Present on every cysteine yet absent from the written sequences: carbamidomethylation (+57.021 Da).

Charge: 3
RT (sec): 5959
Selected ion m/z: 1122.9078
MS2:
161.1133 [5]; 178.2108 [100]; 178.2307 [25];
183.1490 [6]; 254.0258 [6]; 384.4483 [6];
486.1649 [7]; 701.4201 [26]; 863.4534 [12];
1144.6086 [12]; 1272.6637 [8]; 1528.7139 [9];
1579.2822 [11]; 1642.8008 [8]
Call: LPPTLCTWLK(+114.04)AMDPQDLQNTEVPIATTAK (low, 60%)
Measured neutral mass: 3365.702 Da
Peaks accounted for: 701.4201 -> y7 | 1144.6086 -> y11 | 863.4534 -> y16^2+ | 1272.6637 -> y12 | 183.1490 -> a2

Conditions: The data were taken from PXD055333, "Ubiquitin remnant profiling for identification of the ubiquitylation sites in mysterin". The sample is from Homo sapiens. Experimental condition: strain: HEK293T; material: cells; genotype: mysterin wild type overexpression; extract: K-ε-GG ubiquitin remnant peptide enrichment. The peptides come from proteins digested with trypsin. Instrument = Orbitrap Fusion Lumos; fragmentation = HCD.